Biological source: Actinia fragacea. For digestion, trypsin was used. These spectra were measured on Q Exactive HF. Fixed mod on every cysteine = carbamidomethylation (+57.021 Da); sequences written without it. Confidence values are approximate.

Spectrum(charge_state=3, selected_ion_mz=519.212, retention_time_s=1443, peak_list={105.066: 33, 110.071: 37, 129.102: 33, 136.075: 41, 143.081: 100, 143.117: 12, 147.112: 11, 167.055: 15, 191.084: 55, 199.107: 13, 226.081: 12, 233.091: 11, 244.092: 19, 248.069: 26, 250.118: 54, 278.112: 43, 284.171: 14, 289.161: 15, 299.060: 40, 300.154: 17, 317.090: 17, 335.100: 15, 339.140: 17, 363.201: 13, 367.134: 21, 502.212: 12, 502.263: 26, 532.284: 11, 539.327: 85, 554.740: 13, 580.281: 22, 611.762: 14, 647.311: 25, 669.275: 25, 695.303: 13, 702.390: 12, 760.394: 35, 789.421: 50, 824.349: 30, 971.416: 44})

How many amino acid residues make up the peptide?
It has 14 residues.

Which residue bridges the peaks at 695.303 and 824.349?
The gap comes to 129.046. The residue that fits is glutamate (E), residue mass 129.043.

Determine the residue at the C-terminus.
Arginine [R].

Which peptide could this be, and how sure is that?
SMDGGHFEDYQGGR - very high

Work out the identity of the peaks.
191.084 a2+; 971.416 y8+; 136.075 imm(Y); 110.071 imm(H); 824.349 y7+; 669.275 y12++; 580.281 y5+; 367.134 int. DGGH; 289.161 y3+; 611.762 y11++; 695.303 y6+; 554.740 y9++